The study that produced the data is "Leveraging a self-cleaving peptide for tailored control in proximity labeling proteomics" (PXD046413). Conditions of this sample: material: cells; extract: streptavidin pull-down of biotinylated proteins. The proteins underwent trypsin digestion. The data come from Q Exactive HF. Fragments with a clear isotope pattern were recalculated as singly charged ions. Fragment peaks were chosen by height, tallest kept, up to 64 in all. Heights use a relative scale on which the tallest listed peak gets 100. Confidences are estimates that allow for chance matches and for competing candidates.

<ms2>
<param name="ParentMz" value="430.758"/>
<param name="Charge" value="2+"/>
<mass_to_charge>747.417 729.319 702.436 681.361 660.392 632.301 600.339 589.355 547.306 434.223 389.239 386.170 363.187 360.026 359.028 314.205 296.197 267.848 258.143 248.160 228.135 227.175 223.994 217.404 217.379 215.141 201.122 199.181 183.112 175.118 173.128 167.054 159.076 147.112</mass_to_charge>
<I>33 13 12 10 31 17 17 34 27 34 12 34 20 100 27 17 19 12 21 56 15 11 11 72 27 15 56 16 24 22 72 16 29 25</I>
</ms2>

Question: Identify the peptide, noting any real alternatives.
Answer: ISLLADTK (firm, 99%)

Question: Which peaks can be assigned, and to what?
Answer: [(147.112, "y1 +K"), (248.160, "y2 +T"), (363.187, "y3 +D"), (434.223, "y4 +A"), (547.306, "y5 +L"), (660.392, "y6 +L"), (747.417, "y7 +S"), (201.122, "b2 +IS"), (314.205, "b3 +L"), (183.112, "b2-H2O"), (296.197, "b3-H2O"), (173.128, "a2"), (199.181, "internal LL-CO"), (227.175, "internal LL")]

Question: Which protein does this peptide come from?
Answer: DNA-dependent protein kinase catalytic subunit (PRKDC, P78527), residues 1676 to 1683.

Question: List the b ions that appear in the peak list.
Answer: b2 and b3.

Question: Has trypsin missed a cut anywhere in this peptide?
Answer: Zero missed sites.